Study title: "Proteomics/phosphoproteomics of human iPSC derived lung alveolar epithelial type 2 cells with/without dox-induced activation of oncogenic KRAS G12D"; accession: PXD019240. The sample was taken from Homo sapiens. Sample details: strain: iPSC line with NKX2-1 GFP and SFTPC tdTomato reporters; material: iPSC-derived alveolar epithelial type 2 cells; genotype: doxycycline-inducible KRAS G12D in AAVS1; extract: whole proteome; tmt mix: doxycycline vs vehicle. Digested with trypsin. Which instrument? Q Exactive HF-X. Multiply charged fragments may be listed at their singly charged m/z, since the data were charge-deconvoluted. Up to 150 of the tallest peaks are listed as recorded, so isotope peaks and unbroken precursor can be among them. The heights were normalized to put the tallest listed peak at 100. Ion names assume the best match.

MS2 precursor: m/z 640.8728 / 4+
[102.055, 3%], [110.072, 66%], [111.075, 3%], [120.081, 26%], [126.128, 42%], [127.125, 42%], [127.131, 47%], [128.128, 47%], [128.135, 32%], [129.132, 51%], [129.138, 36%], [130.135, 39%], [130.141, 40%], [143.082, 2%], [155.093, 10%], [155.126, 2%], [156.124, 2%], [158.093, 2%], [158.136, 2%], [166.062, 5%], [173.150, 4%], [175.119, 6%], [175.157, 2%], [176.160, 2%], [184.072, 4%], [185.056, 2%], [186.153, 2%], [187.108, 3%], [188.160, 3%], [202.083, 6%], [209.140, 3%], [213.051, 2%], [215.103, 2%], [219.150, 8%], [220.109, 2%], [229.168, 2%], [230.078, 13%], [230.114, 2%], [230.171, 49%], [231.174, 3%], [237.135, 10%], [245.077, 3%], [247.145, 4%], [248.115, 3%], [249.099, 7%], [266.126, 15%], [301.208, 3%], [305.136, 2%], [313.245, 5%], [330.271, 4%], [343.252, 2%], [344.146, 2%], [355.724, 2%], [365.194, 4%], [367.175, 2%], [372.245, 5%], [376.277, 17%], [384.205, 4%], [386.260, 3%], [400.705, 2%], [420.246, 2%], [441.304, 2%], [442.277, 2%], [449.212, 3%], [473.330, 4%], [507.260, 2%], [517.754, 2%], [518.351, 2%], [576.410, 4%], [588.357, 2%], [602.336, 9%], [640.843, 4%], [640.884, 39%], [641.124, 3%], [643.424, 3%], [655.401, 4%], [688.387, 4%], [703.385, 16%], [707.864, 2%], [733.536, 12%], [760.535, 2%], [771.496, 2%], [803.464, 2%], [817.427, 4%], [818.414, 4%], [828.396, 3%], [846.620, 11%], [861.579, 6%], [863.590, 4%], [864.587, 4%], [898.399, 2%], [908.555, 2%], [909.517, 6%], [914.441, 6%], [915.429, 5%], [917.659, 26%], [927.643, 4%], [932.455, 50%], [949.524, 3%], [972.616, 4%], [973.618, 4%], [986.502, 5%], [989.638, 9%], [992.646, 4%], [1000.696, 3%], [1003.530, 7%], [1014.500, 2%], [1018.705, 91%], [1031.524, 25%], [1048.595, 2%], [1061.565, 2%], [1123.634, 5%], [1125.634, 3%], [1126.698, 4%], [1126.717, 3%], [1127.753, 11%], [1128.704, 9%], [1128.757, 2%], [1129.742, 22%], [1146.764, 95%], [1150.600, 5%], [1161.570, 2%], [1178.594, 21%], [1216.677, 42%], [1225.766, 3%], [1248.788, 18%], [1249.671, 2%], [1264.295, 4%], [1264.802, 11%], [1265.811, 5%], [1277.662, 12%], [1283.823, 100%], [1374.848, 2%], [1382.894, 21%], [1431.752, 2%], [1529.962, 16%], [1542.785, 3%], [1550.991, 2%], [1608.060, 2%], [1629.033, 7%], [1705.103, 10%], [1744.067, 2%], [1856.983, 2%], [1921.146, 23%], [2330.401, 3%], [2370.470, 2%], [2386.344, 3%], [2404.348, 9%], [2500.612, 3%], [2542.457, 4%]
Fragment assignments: imm(E) at 102.055 | imm(H) at 110.072 | imm(H) isotope at 111.075 | imm(F) at 120.081 | tag reporter at 126.128 | tag reporter at 127.125 | tag reporter at 127.131 | tag reporter at 128.128 | tag reporter at 128.135 | tag reporter at 129.132 | tag reporter at 129.138 | tag reporter at 130.135 | tag reporter at 130.141 | internal-DV-CO at 187.108 | a2 at 202.083 | internal-VH-CO at 209.140 | b2-NH3 at 213.051 | internal-DV at 215.103 | internal-VF-CO at 219.150 | b2 at 230.078 | internal-QT at 230.114 | cleaved tag at 230.171 | cleaved tag isotope at 231.174 | internal-VH at 237.135 | internal-ED at 245.077 | internal-VF at 247.145 | internal-HQ at 266.126 | internal-EDV at 344.146 | internal-VHQ at 365.194 | internal-HQT at 367.175 | y1 at 376.277 | internal-FVH at 384.205 | b5-NH3++ at 400.705 | b7-H2O++ at 507.260 | internal-TK[TMT6plex]E at 588.357 | internal-K[TMT6plex]ED at 602.336 | b4 at 688.387 | internal-DTK[TMT6plex]E at 703.385 | b10++ at 707.864 | y2 at 733.536 | b5 at 817.427 | y3 at 846.620 | b6-H2O at 914.441 | b6-NH3 at 915.429 | y4 at 917.659 | b6 at 932.455 | y5-H2O at 1000.696 | a7 at 1003.530 | b7-NH3 at 1014.500 | y5 at 1018.705 | b7 at 1031.524 | y6-NH3 at 1129.742 | y6 at 1146.764 | a8 at 1150.600 | b8-NH3 at 1161.570 | b8 at 1178.594 | a9 at 1249.671 | b9 at 1277.662 | y7 at 1283.823 | y8 at 1382.894 | y9 at 1529.962 | b11 at 1542.785 | y10 at 1629.033 | y11 at 1744.067
Match: NDTK[TMT6plex]EDVFVHQTAIK[TMT6plex]K[TMT6plex], firm
Molecular formula: C106[13C]12H193N26[15N]3O33
Matched intensity: 74%
Bonds covered: 13 of 15
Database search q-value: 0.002
Measured neutral mass: 2559.462 Da
Order taken from the database: N1-D2, T3-K4